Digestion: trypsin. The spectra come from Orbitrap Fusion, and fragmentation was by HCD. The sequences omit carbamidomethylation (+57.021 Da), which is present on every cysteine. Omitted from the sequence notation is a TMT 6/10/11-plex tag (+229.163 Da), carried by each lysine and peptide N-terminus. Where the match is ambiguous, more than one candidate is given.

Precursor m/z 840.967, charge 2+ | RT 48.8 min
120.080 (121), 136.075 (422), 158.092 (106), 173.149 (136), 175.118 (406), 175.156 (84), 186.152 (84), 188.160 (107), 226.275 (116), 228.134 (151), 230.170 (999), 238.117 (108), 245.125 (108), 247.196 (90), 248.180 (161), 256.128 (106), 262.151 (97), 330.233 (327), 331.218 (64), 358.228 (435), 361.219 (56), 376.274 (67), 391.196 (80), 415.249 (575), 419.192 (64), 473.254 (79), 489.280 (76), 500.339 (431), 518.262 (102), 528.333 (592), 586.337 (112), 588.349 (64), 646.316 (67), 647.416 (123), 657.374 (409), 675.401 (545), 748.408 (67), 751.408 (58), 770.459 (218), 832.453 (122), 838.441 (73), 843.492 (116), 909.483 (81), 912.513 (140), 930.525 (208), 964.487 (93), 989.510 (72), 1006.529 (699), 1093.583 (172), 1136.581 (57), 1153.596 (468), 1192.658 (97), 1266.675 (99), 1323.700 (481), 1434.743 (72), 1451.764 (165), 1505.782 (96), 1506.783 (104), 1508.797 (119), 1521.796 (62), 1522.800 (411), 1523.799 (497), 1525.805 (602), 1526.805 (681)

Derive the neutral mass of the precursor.
Take the m/z, subtract 1.00728, multiply what remains by 2, and you get 1679.919 Da.

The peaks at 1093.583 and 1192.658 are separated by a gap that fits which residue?
The distance between the peaks is 99.075, which fits the residue mass of valine (V), 99.068.

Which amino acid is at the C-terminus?
R, that is, arginine.

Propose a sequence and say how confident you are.
QGIFPASYVQVSR
Confidence: secure

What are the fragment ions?
120.080 is immonium F | 136.075 is immonium Y | 158.092 is y1-NH3 | 175.118 is y1 | 228.134 is int VQ | 230.170 is whole tag | 238.117 is int PAS-H2O | 245.125 is y2-NH3 | 256.128 is int PAS | 262.151 is y2 | 330.233 is a1 | 358.228 is b1 | 361.219 is y3 | 391.196 is int YVQ | 415.249 is b2 | 419.192 is int PASY | 489.280 is y4 | 500.339 is a3 | 518.262 is int PASYV | 528.333 is b3 | 588.349 is y5 | 646.316 is int PASYVQ | 675.401 is b4 | 751.408 is y6 | 832.453 is precursor-NH3^2 | 838.441 is y7 | 843.492 is b6 | 909.483 is y8 | 912.513 is b7-H2O | 930.525 is b7 | 989.510 is y9-NH3 | 1006.529 is y9 | 1093.583 is b8 | 1136.581 is y10-NH3 | 1153.596 is y10 | 1192.658 is b9 | 1266.675 is y11 | 1323.700 is y12

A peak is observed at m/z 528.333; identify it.
Ion: b3. m/z: 528.333. Corresponds to the first 3 residues (QGI), charge 1+.

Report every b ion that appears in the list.
b1, b2, b3, b4, b6, b7, b8 and b9.

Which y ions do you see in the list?
y1, y2, y3, y4, y5, y6, y7, y8, y9, y10, y11 and y12.